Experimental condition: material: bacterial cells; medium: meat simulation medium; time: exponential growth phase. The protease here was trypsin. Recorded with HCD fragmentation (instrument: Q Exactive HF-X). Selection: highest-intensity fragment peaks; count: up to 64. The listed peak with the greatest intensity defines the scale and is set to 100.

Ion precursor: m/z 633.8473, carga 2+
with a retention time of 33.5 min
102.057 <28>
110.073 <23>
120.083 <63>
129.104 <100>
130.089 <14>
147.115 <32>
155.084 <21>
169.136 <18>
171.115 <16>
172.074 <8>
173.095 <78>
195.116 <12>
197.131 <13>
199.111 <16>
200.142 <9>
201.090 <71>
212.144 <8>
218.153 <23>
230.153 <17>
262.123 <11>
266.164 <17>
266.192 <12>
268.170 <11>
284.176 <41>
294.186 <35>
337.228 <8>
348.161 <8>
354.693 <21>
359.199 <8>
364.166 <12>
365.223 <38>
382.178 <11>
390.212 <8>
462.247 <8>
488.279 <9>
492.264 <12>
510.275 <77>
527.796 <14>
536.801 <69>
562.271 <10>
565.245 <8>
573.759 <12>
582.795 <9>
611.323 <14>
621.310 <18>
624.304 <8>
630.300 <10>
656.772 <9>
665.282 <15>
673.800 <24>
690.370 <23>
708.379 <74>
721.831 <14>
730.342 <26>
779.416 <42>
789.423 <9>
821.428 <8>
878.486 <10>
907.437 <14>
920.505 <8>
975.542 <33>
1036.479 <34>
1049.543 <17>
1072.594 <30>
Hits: {"LRSDFTTVEAK": "fairly confident"}
Elemental formula: C55H91N15O19; Error: +14.6 ppm; Bonds covered: 3 of 10; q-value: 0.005; Neutral mass: 1265.680 Da
Annotated peaks:
ion	m/z
y1	147.115
y2	218.153
b7	821.428
b9	1049.543
y1-NH3	130.089
immonium F	120.083